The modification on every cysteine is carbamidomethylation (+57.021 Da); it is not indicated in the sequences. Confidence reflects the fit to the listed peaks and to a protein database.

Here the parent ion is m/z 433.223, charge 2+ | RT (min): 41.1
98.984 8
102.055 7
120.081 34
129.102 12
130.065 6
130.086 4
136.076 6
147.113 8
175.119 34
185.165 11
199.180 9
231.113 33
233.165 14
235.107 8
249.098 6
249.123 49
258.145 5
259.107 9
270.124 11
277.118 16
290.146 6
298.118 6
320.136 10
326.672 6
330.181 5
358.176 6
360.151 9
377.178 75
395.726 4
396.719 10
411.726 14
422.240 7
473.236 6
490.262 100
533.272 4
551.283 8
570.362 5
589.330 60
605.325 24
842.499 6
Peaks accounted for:
y(1)	175.119
y(2)	290.146
y(3)	377.178
y(4)	490.262
y(5)	589.330
b(2)	277.118
y(3)-NH3	360.151
y(4)-NH3	473.236
b(2)-H2O	259.107
b(3)-H2O	358.176
a(1)	102.055
a(2)	249.123
immonium F	120.081
Matches:
* EFVISDR [99%]
Chemical formula: C38H60N10O13
Calculated mass: 864.4341 Da
Intensity explained: 62%
Cleavages seen: 5 of 6
Source protein: Coactosin-like protein (COTL1, Q14019)

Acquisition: Species of origin: Homo sapiens. Recorded for this sample: material: retinal pigment epithelium, organelle-enriched fraction; clinical group: no AMD (Minnesota Grading System stage 1). Digestion was done with trypsin. Mass spectrometer: Orbitrap Fusion Lumos.